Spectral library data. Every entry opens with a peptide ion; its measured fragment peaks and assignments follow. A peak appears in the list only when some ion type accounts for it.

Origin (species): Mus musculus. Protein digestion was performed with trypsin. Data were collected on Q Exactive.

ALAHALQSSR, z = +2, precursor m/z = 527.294
157.134 20% "a2+"
175.120 6% "y1+"
181.109 5% "int AH-CO"
185.129 18% "b2+"
209.104 22% "int AH"
262.151 4% "y2+"
280.141 5% "int AHA"
349.184 4% "y3+"
365.231 11% "a4+"
393.226 12% "b4+"
399.715 46% "y7++"
435.235 7% "y8++"
464.263 11% "b5+"
477.243 14% "y4+"
590.328 37% "y5+"
661.365 100% "y6+"
798.426 26% "y7+"
869.458 31% "y8+"
Reliability: 0.99